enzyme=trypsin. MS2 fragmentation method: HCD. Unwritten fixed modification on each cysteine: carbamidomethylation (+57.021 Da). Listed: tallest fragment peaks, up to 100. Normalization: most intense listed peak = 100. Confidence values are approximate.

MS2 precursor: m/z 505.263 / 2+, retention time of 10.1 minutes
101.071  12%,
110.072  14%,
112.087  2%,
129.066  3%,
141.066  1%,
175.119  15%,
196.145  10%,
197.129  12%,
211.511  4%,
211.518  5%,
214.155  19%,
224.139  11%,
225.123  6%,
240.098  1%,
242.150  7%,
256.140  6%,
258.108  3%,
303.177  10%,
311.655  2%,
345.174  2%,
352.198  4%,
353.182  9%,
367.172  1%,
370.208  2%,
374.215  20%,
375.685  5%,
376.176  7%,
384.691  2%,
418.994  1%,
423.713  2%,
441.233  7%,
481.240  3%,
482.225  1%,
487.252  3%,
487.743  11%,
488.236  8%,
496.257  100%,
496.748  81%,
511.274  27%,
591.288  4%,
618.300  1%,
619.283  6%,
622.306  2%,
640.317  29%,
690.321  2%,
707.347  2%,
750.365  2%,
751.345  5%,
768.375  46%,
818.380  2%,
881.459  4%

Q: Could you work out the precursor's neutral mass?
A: Computed: 1008.511 Da. Method: (m/z − 1.00728) × 2.

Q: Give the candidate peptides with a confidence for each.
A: QLQEHAQR 0.99

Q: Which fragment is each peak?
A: 496.26 precursor-H2O^2 | 496.75 precursor-NH3^2 | 768.38 y6 | 640.32 y5 | 511.27 y4 | 374.22 y3 | 214.16 a2 | 175.12 y1 | 110.07 imm(H) | 101.07 a1 | 224.14 b2-H2O | 303.18 y2 | 353.18 b3-NH3 | 376.18 y6-NH3^2 | 242.15 b2 | 441.23 y7^2 | 256.14 y4^2 | 619.28 b5-NH3 | 225.12 b2-NH3 | 375.69 y6-H2O^2 | 751.35 y6-NH3 | 352.20 b3-H2O | 881.46 y7 | 481.24 b4-H2O | 258.11 internal-QE | 384.69 y6^2 | 622.31 y5-H2O | 690.32 b6-NH3 | 311.66 y5-H2O^2 | 345.17 b6-H2O^2 | 818.38 b7-NH3 | 370.21 b3 | 112.09 imm(R-NH3) | 750.37 y6-H2O | 707.35 b6 | 482.23 b4-NH3 | 618.30 b5-H2O | 240.10 internal-QE-H2O

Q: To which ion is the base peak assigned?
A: The peak at m/z 496.257 belongs to precursor-H2O^2, i.e. the whole peptide after loss of water.

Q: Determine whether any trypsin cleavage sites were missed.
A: None.

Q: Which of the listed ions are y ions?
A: y1, y2, y3, y4, y5, y6 and y7.

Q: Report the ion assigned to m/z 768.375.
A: m/z 768.375, ion y6, the last 6 residues (QEHAQR), charge 1+.